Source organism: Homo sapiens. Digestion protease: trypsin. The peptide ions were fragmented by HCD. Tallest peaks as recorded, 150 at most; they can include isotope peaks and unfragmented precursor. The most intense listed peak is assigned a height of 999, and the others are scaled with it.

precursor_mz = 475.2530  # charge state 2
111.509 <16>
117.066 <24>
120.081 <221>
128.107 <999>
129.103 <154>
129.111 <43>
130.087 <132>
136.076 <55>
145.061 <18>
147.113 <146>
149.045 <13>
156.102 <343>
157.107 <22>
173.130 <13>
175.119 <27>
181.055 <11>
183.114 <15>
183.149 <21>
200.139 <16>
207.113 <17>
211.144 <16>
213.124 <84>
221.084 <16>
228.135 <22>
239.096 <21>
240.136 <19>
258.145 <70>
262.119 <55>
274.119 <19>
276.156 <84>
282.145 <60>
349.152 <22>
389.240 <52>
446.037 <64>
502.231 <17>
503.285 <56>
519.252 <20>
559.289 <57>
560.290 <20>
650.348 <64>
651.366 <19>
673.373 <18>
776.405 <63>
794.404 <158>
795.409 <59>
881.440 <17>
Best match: (ac)-LGSFNLEK (confidence 99%)
Modifications: acetylation on the N-terminus
Protein match: DNA repair protein XRCC4 (XRCC4, Q13426)
Species: Homo sapiens
Residues whose order the peaks leave open: none
Assignments: 117.07 (internal-GS-CO); 120.08 (imm. F); 128.11 (a1); 129.10 (y1-H2O); 129.11 (a1 isotope); 130.09 (y1-NH3); 145.06 (internal-GS); 147.11 (y1); 156.10 (b1); 157.11 (b1 isotope); 200.14 (internal-NL-CO); 213.12 (b2); 228.14 (internal-NL); 258.15 (y2-H2O); 262.12 (internal-FN); 276.16 (y2); 282.15 (b3-H2O); 349.15 (internal-SFN); 389.24 (y3); 503.29 (y4); 650.35 (y5); 794.40 (y7); 795.41 (y7 isotope)